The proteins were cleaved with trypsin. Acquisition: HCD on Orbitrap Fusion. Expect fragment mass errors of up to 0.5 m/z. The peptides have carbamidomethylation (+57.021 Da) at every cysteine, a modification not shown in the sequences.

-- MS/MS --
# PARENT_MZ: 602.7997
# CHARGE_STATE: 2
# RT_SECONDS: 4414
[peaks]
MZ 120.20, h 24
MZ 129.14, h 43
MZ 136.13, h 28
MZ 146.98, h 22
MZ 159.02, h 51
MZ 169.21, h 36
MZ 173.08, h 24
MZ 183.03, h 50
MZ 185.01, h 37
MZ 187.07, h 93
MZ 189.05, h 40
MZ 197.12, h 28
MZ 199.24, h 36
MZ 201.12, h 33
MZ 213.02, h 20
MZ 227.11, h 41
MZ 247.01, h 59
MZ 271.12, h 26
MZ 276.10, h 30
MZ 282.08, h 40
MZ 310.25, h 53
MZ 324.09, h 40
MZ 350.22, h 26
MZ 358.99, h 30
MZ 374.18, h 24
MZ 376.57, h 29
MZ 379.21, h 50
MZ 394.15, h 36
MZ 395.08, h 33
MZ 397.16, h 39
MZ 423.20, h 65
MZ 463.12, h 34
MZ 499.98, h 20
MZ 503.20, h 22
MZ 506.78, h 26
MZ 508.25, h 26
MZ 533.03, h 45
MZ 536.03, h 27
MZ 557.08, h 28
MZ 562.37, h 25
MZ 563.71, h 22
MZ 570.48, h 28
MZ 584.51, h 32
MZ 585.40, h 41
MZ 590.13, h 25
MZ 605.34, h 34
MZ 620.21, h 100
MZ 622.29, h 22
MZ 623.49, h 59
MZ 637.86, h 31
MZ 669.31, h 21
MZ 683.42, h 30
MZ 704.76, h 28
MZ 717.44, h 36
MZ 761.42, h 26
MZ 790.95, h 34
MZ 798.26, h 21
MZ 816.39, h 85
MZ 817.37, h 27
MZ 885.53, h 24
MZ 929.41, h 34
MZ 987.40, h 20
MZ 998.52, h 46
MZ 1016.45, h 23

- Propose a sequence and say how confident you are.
  MDFPEPVISVA
Certainty: 99%

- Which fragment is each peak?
  620.21: b5, 816.39: b7, 247.01: b2, 585.40: y6, 189.05: y2, 394.15: b3, 929.41: b8, 276.10: y3, 817.37: b7 isotope, 120.20: imm(F), 1016.45: b9, 798.26: b7-H2O

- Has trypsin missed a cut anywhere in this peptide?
  No missed cleavages.

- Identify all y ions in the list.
  y2, y3 and y6.